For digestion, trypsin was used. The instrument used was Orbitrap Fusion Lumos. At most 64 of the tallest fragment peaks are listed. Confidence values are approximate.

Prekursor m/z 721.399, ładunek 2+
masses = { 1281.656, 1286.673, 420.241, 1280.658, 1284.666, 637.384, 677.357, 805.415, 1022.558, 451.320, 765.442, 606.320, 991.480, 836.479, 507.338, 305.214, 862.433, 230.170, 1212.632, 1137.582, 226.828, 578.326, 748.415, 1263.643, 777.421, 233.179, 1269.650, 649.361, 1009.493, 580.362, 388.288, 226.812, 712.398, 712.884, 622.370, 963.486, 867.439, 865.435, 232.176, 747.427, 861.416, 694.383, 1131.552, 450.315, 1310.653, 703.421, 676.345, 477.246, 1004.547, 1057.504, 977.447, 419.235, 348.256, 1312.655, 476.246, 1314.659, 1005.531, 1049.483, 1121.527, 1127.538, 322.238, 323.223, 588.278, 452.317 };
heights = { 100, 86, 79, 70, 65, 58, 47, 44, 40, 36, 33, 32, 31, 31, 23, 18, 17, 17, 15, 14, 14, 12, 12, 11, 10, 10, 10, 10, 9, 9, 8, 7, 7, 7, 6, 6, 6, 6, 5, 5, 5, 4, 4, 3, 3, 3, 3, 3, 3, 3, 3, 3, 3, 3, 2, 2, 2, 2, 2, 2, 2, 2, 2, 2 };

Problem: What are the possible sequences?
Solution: (tmtpro)-DWAQGEK(tmtpro)
Reliability: near certain

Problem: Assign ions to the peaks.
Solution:
305.214: intact tag
420.241: b1
451.320: y1
578.326: a2
580.362: y2
606.320: b2
637.384: y3
649.361: a3
677.357: b3
712.398: precursor-H2O²⁺
712.884: precursor-NH3²⁺
747.427: y4-H2O
748.415: y4-NH3
765.442: y4
777.421: a4
805.415: b4
836.479: y5
862.433: b5
963.486: a6
991.480: b6
1004.547: y6-H2O
1005.531: y6-NH3
1022.558: y6